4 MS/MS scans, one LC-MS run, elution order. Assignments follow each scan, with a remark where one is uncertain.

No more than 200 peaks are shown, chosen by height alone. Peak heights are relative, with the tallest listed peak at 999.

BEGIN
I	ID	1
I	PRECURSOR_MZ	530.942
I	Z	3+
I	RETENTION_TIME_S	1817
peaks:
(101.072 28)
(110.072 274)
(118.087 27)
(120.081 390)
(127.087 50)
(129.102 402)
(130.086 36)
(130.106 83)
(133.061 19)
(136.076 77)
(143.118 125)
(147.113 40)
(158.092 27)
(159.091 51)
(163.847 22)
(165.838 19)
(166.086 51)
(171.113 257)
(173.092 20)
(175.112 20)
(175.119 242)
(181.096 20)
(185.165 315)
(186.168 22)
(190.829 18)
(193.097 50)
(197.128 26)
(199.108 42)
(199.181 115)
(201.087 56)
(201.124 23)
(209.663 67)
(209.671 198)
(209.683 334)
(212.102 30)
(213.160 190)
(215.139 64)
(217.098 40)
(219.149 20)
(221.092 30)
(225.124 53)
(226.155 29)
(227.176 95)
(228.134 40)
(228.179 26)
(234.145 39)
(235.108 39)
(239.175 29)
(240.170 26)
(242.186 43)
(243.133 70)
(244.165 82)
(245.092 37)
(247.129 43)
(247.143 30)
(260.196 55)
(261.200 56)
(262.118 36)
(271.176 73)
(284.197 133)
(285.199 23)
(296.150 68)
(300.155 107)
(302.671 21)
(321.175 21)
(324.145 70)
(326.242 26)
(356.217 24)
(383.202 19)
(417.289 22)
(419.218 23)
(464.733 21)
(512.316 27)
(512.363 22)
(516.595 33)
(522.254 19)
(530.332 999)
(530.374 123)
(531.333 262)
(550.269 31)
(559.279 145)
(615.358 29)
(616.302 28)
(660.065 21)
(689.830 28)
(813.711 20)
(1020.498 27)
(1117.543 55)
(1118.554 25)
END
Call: IVFNPEEARDVSSK (confidence 0.95)
Calculated monoisotopic mass: 1589.8049 Da
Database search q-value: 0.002
Order not shown by the fragments: I1-V2, E6-V11
Assigned peaks: 120.081 -> imm. F, 129.102 -> y(1)-H2O, 130.086 -> y(1)-NH3, 130.106 -> y(1)-H2O M+1, 147.113 -> y(1), 185.165 -> a(2), 186.168 -> a(2) M+1, 213.160 -> b(2), 234.145 -> y(2), 321.175 -> y(3), 550.269 -> y(10)-H2O²⁺, 559.279 -> y(10)²⁺, 616.302 -> y(11)²⁺, 689.830 -> y(12)²⁺, 1020.498 -> y(9), 1117.543 -> y(10), 1118.554 -> y(10) M+1

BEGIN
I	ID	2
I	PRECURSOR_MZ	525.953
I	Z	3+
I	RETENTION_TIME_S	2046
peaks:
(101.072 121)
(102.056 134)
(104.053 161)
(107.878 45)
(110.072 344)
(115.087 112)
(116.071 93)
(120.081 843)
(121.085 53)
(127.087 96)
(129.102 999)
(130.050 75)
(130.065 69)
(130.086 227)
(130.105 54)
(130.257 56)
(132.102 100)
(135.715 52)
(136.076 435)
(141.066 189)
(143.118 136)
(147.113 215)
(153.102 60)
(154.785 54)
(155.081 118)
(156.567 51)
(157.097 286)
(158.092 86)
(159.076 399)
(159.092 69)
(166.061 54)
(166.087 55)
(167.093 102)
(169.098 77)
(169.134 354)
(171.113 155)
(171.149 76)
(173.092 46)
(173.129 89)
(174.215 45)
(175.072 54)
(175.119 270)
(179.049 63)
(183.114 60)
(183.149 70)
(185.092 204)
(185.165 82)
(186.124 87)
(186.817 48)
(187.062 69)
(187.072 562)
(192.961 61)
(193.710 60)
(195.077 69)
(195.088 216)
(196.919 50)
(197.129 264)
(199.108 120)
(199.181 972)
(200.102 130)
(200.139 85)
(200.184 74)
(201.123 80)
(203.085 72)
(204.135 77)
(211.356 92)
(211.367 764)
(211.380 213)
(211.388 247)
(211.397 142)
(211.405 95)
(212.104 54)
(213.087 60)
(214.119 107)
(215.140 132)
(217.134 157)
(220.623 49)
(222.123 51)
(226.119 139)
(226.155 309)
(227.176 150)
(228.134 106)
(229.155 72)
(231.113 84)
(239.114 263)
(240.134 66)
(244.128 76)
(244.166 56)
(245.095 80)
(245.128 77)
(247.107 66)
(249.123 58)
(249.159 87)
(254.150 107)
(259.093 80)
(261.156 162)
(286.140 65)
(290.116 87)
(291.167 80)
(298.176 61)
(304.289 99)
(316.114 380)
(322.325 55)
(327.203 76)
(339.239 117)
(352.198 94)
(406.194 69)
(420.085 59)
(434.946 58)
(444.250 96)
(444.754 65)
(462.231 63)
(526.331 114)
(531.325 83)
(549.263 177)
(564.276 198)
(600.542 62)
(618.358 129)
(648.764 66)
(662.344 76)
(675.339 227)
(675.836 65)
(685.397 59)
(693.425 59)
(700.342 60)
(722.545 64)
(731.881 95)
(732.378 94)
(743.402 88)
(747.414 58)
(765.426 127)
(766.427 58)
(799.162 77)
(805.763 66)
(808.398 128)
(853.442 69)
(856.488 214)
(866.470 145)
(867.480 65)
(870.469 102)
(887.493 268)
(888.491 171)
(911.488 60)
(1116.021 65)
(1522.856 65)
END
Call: LLGEEFPKISSNNK (confidence 0.90)
Calculated monoisotopic mass: 1574.8304 Da
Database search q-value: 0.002
Order not shown by the fragments: G3-F6, P7-K8, S11-N12
Assigned peaks: 102.056 -> imm. E, 120.081 -> imm. F, 121.085 -> imm. F M+1, 129.102 -> y(1)-H2O, 130.086 -> y(1)-NH3, 147.113 -> y(1), 199.181 -> a(2), 200.184 -> a(2) M+1, 227.176 -> b(2), 244.128 -> y(2)-NH3, 261.156 -> y(2), 316.114 -> internal GEE, 339.239 -> internal PKI, 444.250 -> y(8)²⁺, 444.754 -> y(8)²⁺ M+1, 462.231 -> y(4), 549.263 -> y(5), 662.344 -> y(6), 675.339 -> y(12)²⁺, 675.836 -> y(12)²⁺ M+1, 731.881 -> y(13)²⁺, 732.378 -> y(13)²⁺ M+1, 870.469 -> y(8)-NH3, 887.493 -> y(8), 888.491 -> y(8) M+1

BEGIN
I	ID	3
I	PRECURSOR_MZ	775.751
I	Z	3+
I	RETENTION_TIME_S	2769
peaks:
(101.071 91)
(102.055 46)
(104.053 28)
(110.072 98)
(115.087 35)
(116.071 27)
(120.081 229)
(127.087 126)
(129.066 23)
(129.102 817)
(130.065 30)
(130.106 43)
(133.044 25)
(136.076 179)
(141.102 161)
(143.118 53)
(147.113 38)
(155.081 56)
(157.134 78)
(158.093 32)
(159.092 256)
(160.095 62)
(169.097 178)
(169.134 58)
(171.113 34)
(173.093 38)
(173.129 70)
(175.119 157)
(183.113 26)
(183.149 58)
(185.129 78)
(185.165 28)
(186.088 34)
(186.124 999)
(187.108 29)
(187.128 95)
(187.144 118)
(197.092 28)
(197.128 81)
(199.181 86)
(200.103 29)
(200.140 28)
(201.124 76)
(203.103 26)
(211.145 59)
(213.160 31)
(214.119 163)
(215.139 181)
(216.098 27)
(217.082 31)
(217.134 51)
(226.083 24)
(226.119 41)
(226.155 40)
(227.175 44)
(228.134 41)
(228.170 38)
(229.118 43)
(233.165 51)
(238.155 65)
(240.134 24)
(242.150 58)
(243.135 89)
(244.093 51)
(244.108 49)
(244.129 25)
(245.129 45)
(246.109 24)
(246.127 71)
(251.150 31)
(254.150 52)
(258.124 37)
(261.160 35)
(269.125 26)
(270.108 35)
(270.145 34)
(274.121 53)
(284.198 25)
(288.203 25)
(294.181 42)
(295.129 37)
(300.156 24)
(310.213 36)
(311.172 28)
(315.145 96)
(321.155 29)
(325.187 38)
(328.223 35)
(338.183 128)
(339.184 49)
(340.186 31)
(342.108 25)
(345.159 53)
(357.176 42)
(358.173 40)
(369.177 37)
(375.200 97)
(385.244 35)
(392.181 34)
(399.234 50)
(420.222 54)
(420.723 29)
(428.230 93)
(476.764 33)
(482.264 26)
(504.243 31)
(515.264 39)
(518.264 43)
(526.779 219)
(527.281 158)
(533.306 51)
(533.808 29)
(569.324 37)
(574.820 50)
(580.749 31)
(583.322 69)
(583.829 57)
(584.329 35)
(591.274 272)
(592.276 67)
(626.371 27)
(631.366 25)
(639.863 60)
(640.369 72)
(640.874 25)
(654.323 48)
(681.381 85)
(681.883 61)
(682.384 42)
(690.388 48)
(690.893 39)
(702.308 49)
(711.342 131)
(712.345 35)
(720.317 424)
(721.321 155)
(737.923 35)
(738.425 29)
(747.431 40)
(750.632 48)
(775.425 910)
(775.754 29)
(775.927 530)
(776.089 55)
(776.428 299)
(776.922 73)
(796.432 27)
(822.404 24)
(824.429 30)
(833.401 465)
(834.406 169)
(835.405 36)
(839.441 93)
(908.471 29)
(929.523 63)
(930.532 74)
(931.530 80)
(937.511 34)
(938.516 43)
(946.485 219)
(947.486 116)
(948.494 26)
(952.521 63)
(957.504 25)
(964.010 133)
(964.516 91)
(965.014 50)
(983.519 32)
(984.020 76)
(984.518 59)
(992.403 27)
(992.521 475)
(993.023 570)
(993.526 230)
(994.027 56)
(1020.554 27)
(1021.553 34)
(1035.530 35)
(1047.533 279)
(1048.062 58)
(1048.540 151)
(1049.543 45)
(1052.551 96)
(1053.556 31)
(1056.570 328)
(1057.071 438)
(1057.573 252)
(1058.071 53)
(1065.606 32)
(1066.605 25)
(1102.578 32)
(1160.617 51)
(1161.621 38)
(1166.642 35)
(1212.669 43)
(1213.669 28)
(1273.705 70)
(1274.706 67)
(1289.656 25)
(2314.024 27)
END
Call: no peptide assigned

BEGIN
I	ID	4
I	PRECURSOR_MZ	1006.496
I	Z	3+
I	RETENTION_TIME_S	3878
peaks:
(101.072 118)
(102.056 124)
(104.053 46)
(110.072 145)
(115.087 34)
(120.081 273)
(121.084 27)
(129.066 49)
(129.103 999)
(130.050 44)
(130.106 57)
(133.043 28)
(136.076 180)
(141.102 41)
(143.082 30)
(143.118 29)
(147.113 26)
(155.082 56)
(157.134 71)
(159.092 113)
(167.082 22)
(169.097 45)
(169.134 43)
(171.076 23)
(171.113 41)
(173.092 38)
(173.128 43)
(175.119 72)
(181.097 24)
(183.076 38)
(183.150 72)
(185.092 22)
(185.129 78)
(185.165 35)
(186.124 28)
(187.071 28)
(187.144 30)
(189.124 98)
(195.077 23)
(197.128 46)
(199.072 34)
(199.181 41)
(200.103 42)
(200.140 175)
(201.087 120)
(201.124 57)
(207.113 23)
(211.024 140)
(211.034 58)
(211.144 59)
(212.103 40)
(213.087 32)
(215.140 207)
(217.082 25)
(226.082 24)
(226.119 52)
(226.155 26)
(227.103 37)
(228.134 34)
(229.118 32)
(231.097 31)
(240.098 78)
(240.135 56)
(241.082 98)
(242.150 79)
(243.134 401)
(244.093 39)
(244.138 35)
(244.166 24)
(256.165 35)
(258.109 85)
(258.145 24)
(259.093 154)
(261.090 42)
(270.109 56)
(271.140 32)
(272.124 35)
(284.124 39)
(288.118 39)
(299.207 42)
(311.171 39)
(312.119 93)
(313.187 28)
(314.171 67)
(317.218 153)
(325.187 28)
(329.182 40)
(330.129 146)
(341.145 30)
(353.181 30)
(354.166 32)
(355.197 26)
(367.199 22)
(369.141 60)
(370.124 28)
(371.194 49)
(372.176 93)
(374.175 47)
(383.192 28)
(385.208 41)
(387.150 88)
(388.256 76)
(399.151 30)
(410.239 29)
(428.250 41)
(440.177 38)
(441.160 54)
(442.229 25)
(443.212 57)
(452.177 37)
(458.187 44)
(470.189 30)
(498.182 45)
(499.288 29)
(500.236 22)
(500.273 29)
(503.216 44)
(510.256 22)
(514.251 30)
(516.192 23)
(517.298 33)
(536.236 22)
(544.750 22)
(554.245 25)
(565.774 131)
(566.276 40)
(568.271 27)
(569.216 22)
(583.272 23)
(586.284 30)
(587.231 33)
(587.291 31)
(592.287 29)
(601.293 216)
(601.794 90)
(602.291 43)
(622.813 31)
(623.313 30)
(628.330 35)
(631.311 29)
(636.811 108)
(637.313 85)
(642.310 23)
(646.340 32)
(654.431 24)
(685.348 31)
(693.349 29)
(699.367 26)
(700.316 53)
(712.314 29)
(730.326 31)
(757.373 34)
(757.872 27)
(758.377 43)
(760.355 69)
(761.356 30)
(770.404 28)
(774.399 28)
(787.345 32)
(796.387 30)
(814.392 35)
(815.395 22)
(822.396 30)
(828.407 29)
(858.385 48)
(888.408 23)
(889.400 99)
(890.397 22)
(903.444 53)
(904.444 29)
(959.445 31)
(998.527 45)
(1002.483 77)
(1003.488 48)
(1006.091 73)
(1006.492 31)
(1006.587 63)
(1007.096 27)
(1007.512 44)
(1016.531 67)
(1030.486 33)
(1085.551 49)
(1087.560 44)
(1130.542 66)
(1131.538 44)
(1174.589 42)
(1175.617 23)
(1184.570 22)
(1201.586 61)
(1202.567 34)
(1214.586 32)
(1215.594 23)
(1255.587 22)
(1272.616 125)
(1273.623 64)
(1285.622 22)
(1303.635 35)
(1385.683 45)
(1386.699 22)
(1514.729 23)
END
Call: unidentified

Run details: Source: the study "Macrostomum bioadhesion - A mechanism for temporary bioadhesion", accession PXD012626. Organism of origin: Macrostomum lignano. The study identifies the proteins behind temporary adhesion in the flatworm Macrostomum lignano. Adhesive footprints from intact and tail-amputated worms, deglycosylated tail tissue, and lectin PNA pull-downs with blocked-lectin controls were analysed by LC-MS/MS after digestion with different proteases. Proteins were subjected to digestion with trypsin. Acquired on Q Exactive with HCD.